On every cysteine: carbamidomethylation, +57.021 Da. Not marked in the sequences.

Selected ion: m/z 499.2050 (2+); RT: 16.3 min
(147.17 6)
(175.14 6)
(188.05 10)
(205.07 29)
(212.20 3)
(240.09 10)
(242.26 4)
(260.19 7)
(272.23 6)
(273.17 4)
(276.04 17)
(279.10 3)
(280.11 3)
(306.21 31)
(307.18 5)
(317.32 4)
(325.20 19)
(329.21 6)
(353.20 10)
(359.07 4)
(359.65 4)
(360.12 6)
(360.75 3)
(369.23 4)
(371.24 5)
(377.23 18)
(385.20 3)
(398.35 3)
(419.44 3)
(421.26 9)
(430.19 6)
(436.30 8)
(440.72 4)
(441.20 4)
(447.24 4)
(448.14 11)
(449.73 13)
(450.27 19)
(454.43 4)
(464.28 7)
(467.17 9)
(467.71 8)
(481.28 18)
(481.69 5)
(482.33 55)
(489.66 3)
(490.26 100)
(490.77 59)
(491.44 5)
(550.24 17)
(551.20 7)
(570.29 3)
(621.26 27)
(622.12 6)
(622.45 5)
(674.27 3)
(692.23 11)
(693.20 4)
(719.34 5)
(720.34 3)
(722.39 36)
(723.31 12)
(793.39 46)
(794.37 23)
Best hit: GM[+15.9949]ATAEDMR 99%
Modifications: oxidation on M2
Monoisotopic mass: 996.4005 Da
Intensity explained: 54%
Bonds covered: 7 of 8
Protein: Calreticulin (AB1Y20_008697, A0AB34IS83)
Location: 61-69
Neutral mass: 996.395 Da
Stretches of unproven order: G1-M2
Assignments:
y1+	175.14
y2+	306.21
y3+	421.26
y4+	550.24
y5+	621.26
y6+	722.39
y7+	793.39
b2+	205.07
b3+	276.04
b4+	377.23
b5+	448.14
b7+	692.23
b2-NH3+	188.05
b4-H2O+	359.07
b5-H2O+	430.19
b7-H2O+	674.27
parent-H2O++	490.26
y4+ M+1	551.20
y5+ M+1	622.12
b7+ M+1	693.20
y6+ M+1	723.31
y7+ M+1	794.37

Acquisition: This sample is of Prymnesium parvum origin. The sample: strain: 12B1; material: lyophilized cell pellet; extract: tryptic peptides (urea/SDS lysate). Enzyme used for proteolysis: trypsin. The spectra come from Orbitrap Fusion, and fragmentation was by CID. Low-resolution MS/MS; allow 0.5 m/z on fragment masses.